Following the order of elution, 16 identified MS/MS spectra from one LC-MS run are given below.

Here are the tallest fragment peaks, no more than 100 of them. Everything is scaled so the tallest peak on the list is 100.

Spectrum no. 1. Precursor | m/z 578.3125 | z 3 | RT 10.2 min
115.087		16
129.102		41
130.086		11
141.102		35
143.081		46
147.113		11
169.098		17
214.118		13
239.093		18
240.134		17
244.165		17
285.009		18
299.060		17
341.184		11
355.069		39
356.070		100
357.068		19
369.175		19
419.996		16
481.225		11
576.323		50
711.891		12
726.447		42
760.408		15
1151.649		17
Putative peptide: AAAPAAEPEAQPEKKPK
Conf.: strong
Calculated mass: 1731.9155 Da; Bonds covered: 6 of 16; Source protein: Translation elongation factor eEF-1 subunit gamma, putative (AFUA_6G04570, Q4WDF5); Neutral mass: 1731.916 Da
Assignments: 115.087 (a2) | 129.102 (y1-H2O) | 130.086 (y1-NH3) | 143.081 (b2) | 147.113 (y1) | 214.118 (b3) | 240.134 (internal AAP) | 244.165 (y2) | 369.175 (internal PAAE) | 576.323 (y10++) | 726.447 (y6) | 760.408 (y14++) | 1151.649 (y10)

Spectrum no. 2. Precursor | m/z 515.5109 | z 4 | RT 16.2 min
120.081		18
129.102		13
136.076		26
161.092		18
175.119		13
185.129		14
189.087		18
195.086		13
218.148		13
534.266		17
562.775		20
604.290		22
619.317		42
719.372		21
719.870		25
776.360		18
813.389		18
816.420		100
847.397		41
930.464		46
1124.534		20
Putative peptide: TSGNYVTVIGHNPEEGKTR
Conf.: strong
Calculated mass: 2058.0130 Da; Bonds covered: 8 of 18; Source protein: 60S ribosomal protein L8, putative (AFUA_5G06360, Q4WTW7); Neutral mass: 2058.014 Da
Assignments: 136.076 (imm Y) | 161.092 (a2) | 175.119 (y1) | 189.087 (b2) | 195.086 (internal GH) | 534.266 (y9++) | 562.775 (y10++) | 619.317 (y11++) | 719.372 (y6) | 816.420 (y7) | 930.464 (y8) | 1124.534 (y10)

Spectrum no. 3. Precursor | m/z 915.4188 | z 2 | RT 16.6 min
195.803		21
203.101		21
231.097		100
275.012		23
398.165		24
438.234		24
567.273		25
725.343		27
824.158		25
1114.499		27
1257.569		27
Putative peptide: TEANSAAAFNQSAEYQK
Conf.: strong
Calculated mass: 1828.8228 Da; Bonds covered: 5 of 16; Source protein: Translation elongation factor eEF-1 subunit gamma, putative (AFUA_6G04570, Q4WDF5); Neutral mass: 1828.823 Da
Assignments: 203.101 (a2) | 231.097 (b2) | 398.165 (b4-H2O) | 438.234 (y3) | 567.273 (y4) | 725.343 (y6) | 1114.499 (y9)

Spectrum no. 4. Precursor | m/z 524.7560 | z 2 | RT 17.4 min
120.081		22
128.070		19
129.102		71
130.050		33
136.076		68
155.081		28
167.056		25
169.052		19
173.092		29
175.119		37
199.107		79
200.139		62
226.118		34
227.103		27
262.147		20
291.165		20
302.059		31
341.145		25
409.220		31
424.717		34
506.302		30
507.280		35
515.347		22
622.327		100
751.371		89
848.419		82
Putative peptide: EAPENVFSR
Conf.: very strong
Calculated mass: 1047.4985 Da; Bonds covered: 6 of 8; Source protein: leucine--tRNA ligase (AFUA_6G12630, Q4WLR1); Neutral mass: 1047.497 Da
Assignments: 120.081 (imm F) | 173.092 (a2) | 175.119 (y1) | 199.107 (internal PE-CO) | 227.103 (internal PE) | 262.147 (y2) | 341.145 (internal PEN) | 409.220 (y3) | 424.717 (y7++) | 622.327 (y5) | 751.371 (y6) | 848.419 (y7)

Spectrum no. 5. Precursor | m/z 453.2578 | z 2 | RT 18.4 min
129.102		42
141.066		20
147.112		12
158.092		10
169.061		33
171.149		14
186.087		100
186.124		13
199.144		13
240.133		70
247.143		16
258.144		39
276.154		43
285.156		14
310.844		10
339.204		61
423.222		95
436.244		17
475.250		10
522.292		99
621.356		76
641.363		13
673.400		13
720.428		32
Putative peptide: ANVVVFEK
Conf.: very strong
Calculated mass: 904.5018 Da; Bonds covered: 6 of 7; Source protein: SUN domain protein (Adg3), putative (AFUA_1G13940, E9QQJ7); Neutral mass: 904.501 Da
Assignments: 129.102 (y1-H2O) | 147.112 (y1) | 158.092 (a2) | 169.061 (b2-NH3) | 171.149 (internal VV-CO) | 186.087 (b2) | 199.144 (internal VV) | 247.143 (internal VF) | 258.144 (y2-H2O) | 276.154 (y2) | 285.156 (b3) | 423.222 (y3) | 475.250 (internal VVFE) | 522.292 (y4) | 621.356 (y5) | 720.428 (y6)

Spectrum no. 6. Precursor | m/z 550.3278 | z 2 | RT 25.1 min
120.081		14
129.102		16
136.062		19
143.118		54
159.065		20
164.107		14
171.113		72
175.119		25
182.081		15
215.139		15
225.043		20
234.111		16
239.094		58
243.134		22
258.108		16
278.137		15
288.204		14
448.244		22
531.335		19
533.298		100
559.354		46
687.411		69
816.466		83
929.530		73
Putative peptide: AVLEQTAVLR
Conf.: very strong
Calculated mass: 1098.6397 Da; Bonds covered: 6 of 9; Source protein: argininosuccinate lyase (AFUA_3G07790, Q4WX07); Neutral mass: 1098.641 Da
Assignments: 143.118 (a2) | 171.113 (b2) | 175.119 (y1) | 215.139 (internal LE-CO) | 243.134 (internal LE) | 258.108 (internal EQ) | 288.204 (y2) | 559.354 (y5) | 687.411 (y6) | 816.466 (y7) | 929.530 (y8)

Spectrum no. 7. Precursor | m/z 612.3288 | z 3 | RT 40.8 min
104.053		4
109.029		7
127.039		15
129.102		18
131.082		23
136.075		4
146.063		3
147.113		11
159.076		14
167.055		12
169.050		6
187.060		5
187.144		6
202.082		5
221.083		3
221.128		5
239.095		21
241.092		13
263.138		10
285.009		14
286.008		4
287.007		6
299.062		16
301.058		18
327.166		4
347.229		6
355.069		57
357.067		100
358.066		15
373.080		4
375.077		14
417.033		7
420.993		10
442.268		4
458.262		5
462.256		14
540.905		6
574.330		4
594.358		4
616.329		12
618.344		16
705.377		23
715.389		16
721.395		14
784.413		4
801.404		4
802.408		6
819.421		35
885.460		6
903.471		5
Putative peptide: SASEKLVSTINSGVDTVK
Conf.: very strong
Calculated mass: 1833.9684 Da; Bonds covered: 9 of 17; Source protein: Cell wall mannoprotein 1 (AFUA_4G03240, E9R5X9); Neutral mass: 1833.965 Da
Assignments: 129.102 (y1-H2O) | 131.082 (a2) | 147.113 (y1) | 159.076 (b2) | 347.229 (y3) | 458.262 (internal SEKL) | 462.256 (y4) | 616.329 (b6) | 618.344 (y6) | 705.377 (y7) | 784.413 (b8-H2O) | 801.404 (y8-H2O) | 819.421 (y8) | 885.460 (b9-H2O) | 903.471 (b9)

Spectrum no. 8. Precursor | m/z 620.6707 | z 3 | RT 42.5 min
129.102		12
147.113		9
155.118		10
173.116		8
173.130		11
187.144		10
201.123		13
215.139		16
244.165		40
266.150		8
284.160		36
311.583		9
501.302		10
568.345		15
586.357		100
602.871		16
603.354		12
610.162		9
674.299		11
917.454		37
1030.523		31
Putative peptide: LSTLTSNLLDTEAKEPK
Conf.: strong
Calculated mass: 1858.9888 Da; Bonds covered: 5 of 16; Source protein: Alpha-1,3-glucanase/mutanase, putative (AFUB_097510, B0YE16); Neutral mass: 1858.990 Da
Assignments: 129.102 (y1-H2O) | 147.113 (y1) | 173.130 (a2) | 187.144 (internal TL-CO) | 201.123 (b2) | 215.139 (internal TL) | 244.165 (y2) | 284.160 (b3-H2O) | 501.302 (y4) | 917.454 (y8)

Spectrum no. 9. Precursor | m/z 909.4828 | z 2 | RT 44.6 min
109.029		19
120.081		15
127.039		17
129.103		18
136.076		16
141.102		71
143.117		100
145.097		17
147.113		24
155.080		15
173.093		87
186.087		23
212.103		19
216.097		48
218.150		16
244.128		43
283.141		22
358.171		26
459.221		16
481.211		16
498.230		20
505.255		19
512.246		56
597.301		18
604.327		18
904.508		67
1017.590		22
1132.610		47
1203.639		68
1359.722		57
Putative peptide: TAANTGVADLATKVESAAK
Conf.: very strong
Calculated mass: 1816.9531 Da; Bonds covered: 12 of 18; Source protein: Uncharacterized protein (AFUB_097500, B0YE15); Neutral mass: 1816.951 Da
Assignments: 129.103 (y1-H2O) | 145.097 (a2) | 147.113 (y1) | 155.080 (b2-H2O) | 173.093 (b2) | 186.087 (internal AN) | 216.097 (internal NT) | 218.150 (y2) | 244.128 (b3) | 358.171 (b4) | 459.221 (b5) | 498.230 (b6-H2O) | 505.255 (y5) | 597.301 (b7-H2O) | 604.327 (y6) | 904.508 (y9) | 1017.590 (y10) | 1132.610 (y11) | 1203.639 (y12) | 1359.722 (y14)

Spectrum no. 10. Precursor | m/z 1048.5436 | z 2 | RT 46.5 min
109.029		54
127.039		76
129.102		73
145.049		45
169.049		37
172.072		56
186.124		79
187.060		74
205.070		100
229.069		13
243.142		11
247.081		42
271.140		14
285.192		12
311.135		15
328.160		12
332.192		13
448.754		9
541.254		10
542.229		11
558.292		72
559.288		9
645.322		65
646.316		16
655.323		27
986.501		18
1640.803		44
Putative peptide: GNVGKPWGSNIIEVSPENAK
Conf.: strong
Calculated mass: 2095.0698 Da; Bonds covered: 8 of 19; Source protein: Allergen Asp f 4 (AFUA_2G03830, O60024); Neutral mass: 2095.073 Da
Assignments: 129.102 (y1-H2O) | 172.072 (b2) | 243.142 (a3) | 271.140 (b3) | 285.192 (internal VGK) | 311.135 (b4-NH3) | 328.160 (b4) | 332.192 (y3) | 541.254 (y5-NH3) | 558.292 (y5) | 645.322 (y6) | 655.323 (internal PWGSNI) | 986.501 (y9) | 1640.803 (y15)

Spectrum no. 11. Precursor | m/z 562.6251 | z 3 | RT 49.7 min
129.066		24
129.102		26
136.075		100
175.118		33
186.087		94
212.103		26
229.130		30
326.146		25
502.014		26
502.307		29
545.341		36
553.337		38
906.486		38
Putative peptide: AGGAPGGNPTLYQDLVR
Conf.: strong
Calculated mass: 1684.8533 Da; Bonds covered: 4 of 16; Source protein: Probable beta-glucosidase A (bglA, Q4WJJ3); Neutral mass: 1684.853 Da
Assignments: 129.066 (b2) | 136.075 (imm Y) | 175.118 (y1) | 186.087 (b3) | 212.103 (internal NP) | 326.146 (internal PGGN) | 502.307 (y4)

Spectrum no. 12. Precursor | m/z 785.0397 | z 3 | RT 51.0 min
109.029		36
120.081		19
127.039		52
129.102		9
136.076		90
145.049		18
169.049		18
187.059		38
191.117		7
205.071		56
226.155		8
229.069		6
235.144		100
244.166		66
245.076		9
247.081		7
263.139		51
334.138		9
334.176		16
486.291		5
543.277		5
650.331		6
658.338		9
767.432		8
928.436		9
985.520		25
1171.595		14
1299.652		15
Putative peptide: YVAFDENSQGAWGAAKGDELPK
Conf.: strong
Calculated mass: 2352.1022 Da; Bonds covered: 8 of 21; Source protein: Allergen Asp f 4 (AFUA_2G03830, O60024); Neutral mass: 2352.097 Da
Assignments: 120.081 (imm F) | 129.102 (y1-H2O) | 136.076 (imm Y) | 226.155 (y2-H2O) | 235.144 (a2) | 244.166 (y2) | 245.076 (internal DE) | 263.139 (b2) | 334.138 (internal AFD) | 334.176 (b3) | 486.291 (y4) | 650.331 (y13++) | 658.338 (y6) | 928.436 (y18-NH3++) | 985.520 (y10) | 1171.595 (y11) | 1299.652 (y13)

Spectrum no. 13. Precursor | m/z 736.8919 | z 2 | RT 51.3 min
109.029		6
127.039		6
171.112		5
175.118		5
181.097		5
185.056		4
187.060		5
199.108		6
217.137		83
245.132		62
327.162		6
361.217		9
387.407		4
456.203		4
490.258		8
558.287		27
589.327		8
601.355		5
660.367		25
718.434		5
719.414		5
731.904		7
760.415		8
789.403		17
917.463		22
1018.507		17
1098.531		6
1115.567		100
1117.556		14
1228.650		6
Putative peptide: MLLPTQEAVESVR
Conf.: very strong
Calculated mass: 1471.7705 Da; Bonds covered: 10 of 12; Source protein: Tripeptidyl-peptidase sed2 (sed2, Q70J59); Neutral mass: 1471.769 Da
Assignments: 171.112 (internal AV) | 175.118 (y1) | 181.097 (internal PT-H2O) | 199.108 (internal PT) | 217.137 (a2) | 245.132 (b2) | 327.162 (internal PTQ) | 361.217 (y3) | 456.203 (internal PTQE) | 490.258 (y4) | 558.287 (y10++) | 589.327 (y5) | 660.367 (y6) | 789.403 (y7) | 917.463 (y8) | 1018.507 (y9) | 1098.531 (y10-NH3) | 1115.567 (y10) | 1228.650 (y11)

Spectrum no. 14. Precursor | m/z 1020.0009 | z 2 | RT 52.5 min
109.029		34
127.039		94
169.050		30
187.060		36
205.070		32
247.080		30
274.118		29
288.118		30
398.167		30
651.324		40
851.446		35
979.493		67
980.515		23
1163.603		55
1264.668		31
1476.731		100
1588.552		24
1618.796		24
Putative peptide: GFSAEAPDTAIQSLSTQSTK
Conf.: strong
Calculated mass: 2037.9855 Da; Bonds covered: 6 of 19; Source protein: Uncharacterized protein (AFUA_1G07500, Q4WJ24); Neutral mass: 2037.987 Da
Assignments: 274.118 (b3-H2O) | 288.118 (internal SAE) | 651.324 (y6) | 851.446 (y8) | 979.493 (y9) | 1163.603 (y11) | 1264.668 (y12) | 1476.731 (y14)

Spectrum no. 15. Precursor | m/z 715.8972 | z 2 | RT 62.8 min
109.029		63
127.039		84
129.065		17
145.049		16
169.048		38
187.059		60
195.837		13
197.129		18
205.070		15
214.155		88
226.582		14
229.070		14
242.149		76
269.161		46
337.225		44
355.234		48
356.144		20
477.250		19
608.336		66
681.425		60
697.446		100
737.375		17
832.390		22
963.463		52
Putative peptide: QILLPEEPIEHI
Conf.: very strong
Calculated mass: 1429.7817 Da; Bonds covered: 6 of 11; Source protein: Nucleotide-sugar transporter, putative (AFUA_1G06050, Q4WJG5); Neutral mass: 1429.780 Da
Assignments: 214.155 (a2) | 242.149 (b2) | 269.161 (y2) | 337.225 (b3-H2O) | 355.234 (b3) | 356.144 (internal PEE) | 608.336 (y5) | 737.375 (y6) | 963.463 (y8)

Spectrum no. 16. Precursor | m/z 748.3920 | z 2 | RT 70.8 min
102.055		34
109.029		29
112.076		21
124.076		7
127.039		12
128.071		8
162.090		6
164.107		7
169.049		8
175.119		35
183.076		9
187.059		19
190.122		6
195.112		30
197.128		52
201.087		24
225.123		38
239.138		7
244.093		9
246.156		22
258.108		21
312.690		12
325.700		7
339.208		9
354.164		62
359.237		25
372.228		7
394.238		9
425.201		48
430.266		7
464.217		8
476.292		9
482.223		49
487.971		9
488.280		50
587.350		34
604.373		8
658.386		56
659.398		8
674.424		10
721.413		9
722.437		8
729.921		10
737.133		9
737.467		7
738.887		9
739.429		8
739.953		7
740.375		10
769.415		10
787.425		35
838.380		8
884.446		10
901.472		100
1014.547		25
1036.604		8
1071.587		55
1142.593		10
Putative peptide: (-17.03)-QIEAGLNEAVELAR
Conf.: very strong
Calculated mass: 1494.7678 Da; Bonds covered: 12 of 13; Source protein: Major allergen Asp f 2 (AFUA_4G09580, P79017); Neutral mass: 1494.769 Da
Assignments: 102.055 (imm E) | 175.119 (y1) | 183.076 (internal EA-H2O) | 197.128 (a2) | 201.087 (internal EA) | 225.123 (b2) | 244.093 (internal NE) | 246.156 (y2) | 258.108 (internal EAG) | 354.164 (b3) | 359.237 (y3) | 425.201 (b4) | 464.217 (b5-H2O) | 482.223 (b5) | 488.280 (y4) | 587.350 (y5) | 658.386 (y6) | 769.415 (y7-H2O) | 787.425 (y7) | 838.380 (b8) | 884.446 (y8-NH3) | 901.472 (y8) | 1014.547 (y9) | 1071.587 (y10)

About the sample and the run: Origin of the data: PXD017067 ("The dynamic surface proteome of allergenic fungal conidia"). Proteins were digested with trypsin. What were the spectra measured on? Q Exactive.